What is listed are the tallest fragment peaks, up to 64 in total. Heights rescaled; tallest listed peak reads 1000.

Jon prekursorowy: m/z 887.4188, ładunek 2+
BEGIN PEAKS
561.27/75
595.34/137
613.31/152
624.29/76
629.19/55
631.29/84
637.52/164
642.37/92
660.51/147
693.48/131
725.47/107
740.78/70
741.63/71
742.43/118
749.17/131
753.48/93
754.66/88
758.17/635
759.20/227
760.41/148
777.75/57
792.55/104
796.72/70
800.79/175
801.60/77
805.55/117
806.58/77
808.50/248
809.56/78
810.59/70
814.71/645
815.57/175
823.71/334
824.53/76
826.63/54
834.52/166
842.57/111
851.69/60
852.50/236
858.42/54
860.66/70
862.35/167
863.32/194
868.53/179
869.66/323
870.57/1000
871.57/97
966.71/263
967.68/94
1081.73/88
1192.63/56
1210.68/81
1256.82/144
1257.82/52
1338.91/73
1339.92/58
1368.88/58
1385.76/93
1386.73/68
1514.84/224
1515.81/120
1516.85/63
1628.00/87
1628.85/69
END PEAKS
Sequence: (+57.02)-YSQKEDRYEEEIK, 85%
Chemical formula: C76H116N20O29; Mass error: +0.8 ppm
Peak identities: 693.48: b5, 758.17: b11 2+, 777.75: y12 2+, 792.55: y6-H2O, 808.50: b6, 809.56: b6 M+1, 814.71: b12 2+, 966.71: y7, 967.68: y7 M+1, 1081.73: y8, 1192.63: y9-H2O, 1210.68: y9, 1256.82: b9, 1257.82: b9 M+1, 1338.91: y10, 1339.92: y10 M+1, 1368.88: b10-NH3, 1385.76: b10, 1386.73: b10 M+1, 1514.84: b11, 1515.81: b11 M+1, 1628.00: b12, 1628.85: b12 M+1

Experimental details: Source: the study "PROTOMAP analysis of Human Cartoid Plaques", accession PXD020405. The sample was taken from Homo sapiens. Recorded for this sample: material: carotid atherosclerotic plaque tissue; clinical group: carotid atherosclerosis; method: SDS-PAGE in-gel tryptic digest, label-free LC-MS/MS; fraction: gel band 14. The peptides come from proteins digested with trypsin. Fragmentation type: CID. Fragment m/z values are accurate only to about 0.5.